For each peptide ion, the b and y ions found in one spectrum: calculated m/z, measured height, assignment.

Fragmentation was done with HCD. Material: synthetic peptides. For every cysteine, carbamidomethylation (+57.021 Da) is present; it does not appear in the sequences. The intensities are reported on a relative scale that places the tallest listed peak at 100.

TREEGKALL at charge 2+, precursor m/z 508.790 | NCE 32
885.479		6.3 <b8>
772.395		58.8 <b7>
759.425		1.7 <y7>
701.358		70.0 <b6>
573.263		24.4 <b5>
516.241		18.2 <b4>
501.340		1.7 <y5>
458.267		1.2 <y8^2>
444.318		0.9 <y4>
443.243		89.6 <b8^2>
387.199		31.9 <b3>
386.701		100.0 <b7^2>
351.182		19.4 <b6^2>
316.223		1.7 <y3>
258.156		4.5 <b2>
245.186		36.8 <y2>
132.102		9.5 <y1>

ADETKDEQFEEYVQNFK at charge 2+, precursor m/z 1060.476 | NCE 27
1826.771		5.8 <b15>
1712.729		11.7 <b14>
1703.791		10.8 <y13>
1584.670		32.2 <b13>
1575.696		59.1 <y12>
1485.602		20.3 <b12>
1460.669		33.8 <y11>
1331.627		36.2 <y10>
1322.538		29.0 <b11>
1203.568		62.4 <y9>
1193.496		19.4 <b10>
1064.453		30.8 <b9>
1056.500		55.5 <y8>
1024.958		11.1 <y16^2>
987.424		18.0 <b16^2>
967.444		58.3 <y15^2>
927.457		50.3 <y7>
917.385		40.8 <b8>
913.889		8.6 <b15^2>
902.923		71.1 <y14^2>
856.868		2.9 <b14^2>
852.399		48.0 <y13^2>
798.414		59.2 <y6>
792.839		5.4 <b13^2>
789.326		45.3 <b7>
788.352		2.4 <y12^2>
743.304		9.7 <b12^2>
661.773		9.3 <b11^2>
660.284		65.6 <b6>
635.351		56.7 <y5>
602.288		5.2 <y9^2>
597.251		3.1 <b10^2>
545.257		16.3 <b5>
536.283		100.0 <y4>
417.162		52.6 <b4>
408.224		84.8 <y3>
316.114		26.4 <b3>
294.181		53.7 <y2>
187.071		22.5 <b2>
147.113		19.0 <y1>

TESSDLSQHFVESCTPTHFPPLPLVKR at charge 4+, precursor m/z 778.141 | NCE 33
1401.837		3.3 <y12>
1131.596		9.0 <y19^2>
1066.677		13.2 <y9>
1063.067		11.5 <y18^2>
989.533		12.2 <y17^2>
960.488		30.9 <y25^3>
939.998		6.6 <y16^2>
931.478		6.4 <y24^3>
919.609		100.0 <y8>
875.477		7.8 <y15^2>
864.125		3.4 <y22^3>
826.430		4.6 <y21^3>
822.556		9.6 <y7>
754.733		3.6 <y19^3>
612.419		14.1 <y5>
602.372		4.8 <y10^2>
460.308		25.7 <y8^2>
411.782		3.2 <y7^2>
318.130		4.2 <b3>
306.713		3.2 <y5^2>
231.098		58.0 <b2>
175.119		16.4 <y1>

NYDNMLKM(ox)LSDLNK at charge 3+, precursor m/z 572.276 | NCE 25
1077.597		1.4 <y9>
1026.438		1.4 <b8>
964.513		3.2 <y8>
879.403		1.2 <b7>
836.418		8.9 <y7>
800.889		26.6 <y13^2>
719.357		100.0 <y12^2>
689.383		9.1 <y6>
661.844		19.3 <y11^2>
638.224		1.9 <b5>
604.823		9.2 <y10^2>
576.299		24.1 <y5>
539.302		11.3 <y9^2>
513.723		1.5 <b8^2>
507.183		0.9 <b4>
489.267		7.5 <y4>
482.760		10.8 <y8^2>
418.713		2.5 <y7^2>
393.140		3.3 <b3>
374.240		8.6 <y3>
288.653		0.8 <y5^2>
278.114		15.5 <b2>
261.156		5.0 <y2>
147.113		6.8 <y1>

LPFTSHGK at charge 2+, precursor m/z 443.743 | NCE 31
773.394		22.6 <y7>
676.341		37.2 <y6>
529.273		22.3 <y5>
428.225		5.6 <y4>
387.201		100.0 <y7^2>
341.193		5.6 <y3>
338.674		2.3 <y6^2>
211.144		9.6 <b2>
204.134		6.2 <y2>
147.113		11.9 <y1>

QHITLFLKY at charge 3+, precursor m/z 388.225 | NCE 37
570.329		10.0 <y4>
480.257		11.6 <b4>
423.260		24.4 <y3>
379.209		50.0 <b3>
310.176		100.0 <y2>
266.125		56.4 <b2>
182.081		14.1 <y1>

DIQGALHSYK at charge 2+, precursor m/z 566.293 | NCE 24
985.474		5.2 <b9>
903.468		54.0 <y8>
822.410		4.7 <b8>
775.410		100.0 <y7>
735.378		8.8 <b7>
718.388		9.6 <y6>
647.351		16.4 <y5>
598.320		4.8 <b6>
534.267		16.6 <y4>
508.780		20.6 <y9^2>
485.235		9.0 <b5>
452.238		83.0 <y8^2>
414.198		7.0 <b4>
397.208		16.0 <y3>
388.208		0.3 <y7^2>
357.177		22.4 <b3>
310.176		6.8 <y2>
229.118		43.1 <b2>
147.113		7.4 <y1>

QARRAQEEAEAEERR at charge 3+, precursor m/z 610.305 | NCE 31
989.465		2.5 <y8>
860.422		3.6 <y7>
827.898		77.1 <b14^2>
789.385		1.7 <y6>
749.848		29.8 <b13^2>
737.356		1.9 <y12^2>
685.326		24.6 <b12^2>
660.342		6.0 <y5>
659.305		3.3 <y11^2>
620.805		3.4 <b11^2>
589.305		1.9 <y4>
585.286		17.3 <b10^2>
520.765		3.2 <b9^2>
495.236		2.7 <y8^2>
485.247		13.5 <b8^2>
460.263		8.8 <y3>
430.715		5.5 <y7^2>
420.725		11.1 <b7^2>
356.204		2.8 <b3>
331.220		16.1 <y2>
330.675		5.0 <y5^2>
256.656		1.7 <b4^2>
230.635		2.2 <y3^2>
175.119		100.0 <y1>
166.114		3.1 <y2^2>

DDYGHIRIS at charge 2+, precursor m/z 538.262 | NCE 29
970.474		1.8 <b8>
960.490		0.4 <y8>
857.390		4.8 <b7>
845.463		11.3 <y7>
701.289		5.7 <b6>
682.399		49.9 <y6>
625.378		22.0 <y5>
588.205		16.8 <b5>
488.319		41.1 <y4>
485.741		25.9 <b8^2>
480.749		26.5 <y8^2>
451.146		3.8 <b4>
429.199		50.9 <b7^2>
423.235		100.0 <y7^2>
394.124		5.9 <b3>
375.235		32.2 <y3>
341.703		31.2 <y6^2>
313.193		35.5 <y5^2>
231.061		14.6 <b2>
219.134		4.7 <y2>
110.071		6.1 <imm(H)>
106.050		3.7 <y1>

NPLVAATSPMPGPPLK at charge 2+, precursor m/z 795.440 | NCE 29
1378.776		5.1 <y14>
1265.692		38.5 <y13>
1166.624		100.0 <y12>
1095.587		48.6 <y11>
1024.550		48.6 <y10>
923.502		28.7 <y9>
836.470		40.6 <y8>
667.377		3.8 <b7>
608.377		65.8 <y6>
566.330		8.2 <b6>
495.293		21.5 <b5>
454.302		18.6 <y4>
424.255		33.5 <b4>
325.187		75.3 <b3>
212.103		33.8 <b2>
147.113		8.5 <y1>

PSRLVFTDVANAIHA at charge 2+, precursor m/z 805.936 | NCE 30
1384.758		58.6 <b13>
1271.674		29.9 <b12>
1270.679		2.7 <y12>
1200.637		8.6 <b11>
1086.594		7.6 <b10>
1058.526		3.7 <y10>
1015.557		6.0 <b9>
916.489		24.6 <b8>
810.410		2.5 <y8>
801.462		1.8 <b7>
761.412		11.9 <b14^2>
700.414		3.3 <b6>
695.383		5.5 <y7>
636.341		29.1 <b12^2>
600.822		23.5 <b11^2>
596.315		3.0 <y6>
553.346		2.5 <b5>
543.801		12.0 <b10^2>
525.278		4.1 <y5>
508.282		8.5 <b9^2>
458.748		12.7 <b8^2>
411.235		4.6 <y4>
341.193		3.9 <b3>
340.198		11.8 <y3>
227.114		100.0 <y2>
185.092		1.7 <b2>